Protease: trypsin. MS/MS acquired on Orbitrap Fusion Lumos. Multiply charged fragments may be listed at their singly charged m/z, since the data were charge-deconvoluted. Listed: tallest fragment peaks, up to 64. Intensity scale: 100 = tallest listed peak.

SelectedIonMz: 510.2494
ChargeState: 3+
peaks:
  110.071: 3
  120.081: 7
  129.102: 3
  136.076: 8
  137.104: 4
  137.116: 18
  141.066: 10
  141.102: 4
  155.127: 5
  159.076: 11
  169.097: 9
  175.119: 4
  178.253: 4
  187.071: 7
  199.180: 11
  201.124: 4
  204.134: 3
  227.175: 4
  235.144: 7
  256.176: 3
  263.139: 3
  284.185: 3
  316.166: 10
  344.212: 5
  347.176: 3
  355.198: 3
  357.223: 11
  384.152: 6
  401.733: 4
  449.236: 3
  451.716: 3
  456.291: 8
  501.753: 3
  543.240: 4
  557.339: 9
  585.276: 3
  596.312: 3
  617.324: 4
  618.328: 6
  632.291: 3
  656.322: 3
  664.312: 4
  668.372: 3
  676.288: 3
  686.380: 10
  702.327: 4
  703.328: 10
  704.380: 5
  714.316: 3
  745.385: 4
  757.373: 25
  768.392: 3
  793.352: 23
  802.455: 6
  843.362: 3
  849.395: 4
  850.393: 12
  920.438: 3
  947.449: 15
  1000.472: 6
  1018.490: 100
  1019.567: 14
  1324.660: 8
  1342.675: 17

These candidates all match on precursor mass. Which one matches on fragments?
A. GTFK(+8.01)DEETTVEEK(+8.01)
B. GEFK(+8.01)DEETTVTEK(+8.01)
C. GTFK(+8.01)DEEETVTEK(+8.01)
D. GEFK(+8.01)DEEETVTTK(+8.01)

D, GEFK(+8.01)DEEETVTTK(+8.01). Count of matched b and y ions: 2 for A, 7 for B, 2 for C and 11 for D.

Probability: 0.99
Identified fragments: 155.127 [y1], 256.176 [y2], 357.223 [y3], 456.291 [y4], 557.339 [y5], 686.380 [y6], 1342.675 [y11], 187.071 [b2], 585.276 [b5], 714.316 [b6], 843.362 [b7], 137.116 [y1-H2O], 668.372 [y6-H2O], 1324.660 [y11-H2O], 159.076 [a2], 120.081 [imm. F]